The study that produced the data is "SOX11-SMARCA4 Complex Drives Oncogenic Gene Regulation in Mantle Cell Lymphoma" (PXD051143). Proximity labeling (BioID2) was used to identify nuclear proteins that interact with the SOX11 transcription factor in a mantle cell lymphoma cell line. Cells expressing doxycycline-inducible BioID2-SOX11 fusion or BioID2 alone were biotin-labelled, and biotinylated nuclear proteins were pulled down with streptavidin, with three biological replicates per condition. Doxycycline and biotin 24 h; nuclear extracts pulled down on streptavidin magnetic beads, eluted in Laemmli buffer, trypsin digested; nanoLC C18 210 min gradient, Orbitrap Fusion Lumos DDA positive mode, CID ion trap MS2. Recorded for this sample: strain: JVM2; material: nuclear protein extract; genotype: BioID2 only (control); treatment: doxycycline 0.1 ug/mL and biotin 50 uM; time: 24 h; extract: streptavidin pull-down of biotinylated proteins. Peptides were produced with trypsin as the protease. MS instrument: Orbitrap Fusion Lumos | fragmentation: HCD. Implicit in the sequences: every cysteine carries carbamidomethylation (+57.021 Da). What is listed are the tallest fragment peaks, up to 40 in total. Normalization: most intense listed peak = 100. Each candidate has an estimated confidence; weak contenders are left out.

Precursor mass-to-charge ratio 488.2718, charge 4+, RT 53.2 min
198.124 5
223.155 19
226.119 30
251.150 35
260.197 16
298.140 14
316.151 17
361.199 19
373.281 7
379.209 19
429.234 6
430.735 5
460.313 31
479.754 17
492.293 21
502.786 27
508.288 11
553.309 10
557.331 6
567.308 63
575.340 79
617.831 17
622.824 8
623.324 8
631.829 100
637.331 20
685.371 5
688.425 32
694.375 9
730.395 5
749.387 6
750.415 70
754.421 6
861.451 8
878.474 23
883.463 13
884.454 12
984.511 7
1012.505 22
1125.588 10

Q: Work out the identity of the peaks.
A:
- a2+, 223.155
- b2+, 251.150
- y2+, 260.197
- LDS-H2O internal, 298.140
- LDS internal, 316.151
- b3-H2O+, 361.199
- y3+, 373.281
- b3+, 379.209
- LDSL internal, 429.234
- y4+, 460.313
- b4+, 492.293
- b9++, 502.786
- y5-H2O+, 557.331
- b10++, 567.308
- y5+, 575.340
- b11-H2O++, 622.824
- b11-H2O++ 13C, 623.324
- b11++, 631.829
- y12-H2O++, 685.371
- y6+, 688.425
- y12++, 694.375

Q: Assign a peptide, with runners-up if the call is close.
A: HLQLAIRGDEELDSLIK
Reliability: secure

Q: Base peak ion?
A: The m/z 631.829 peak is b11++, meaning the first 11 residues (HLQLAIRGDEE), charge 2+.

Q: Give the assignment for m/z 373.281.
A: m/z 373.281 is due to y3+, that is, the last 3 residues (LIK), charge 1+.

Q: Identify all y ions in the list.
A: y2, y3, y4, y5, y6 and y12.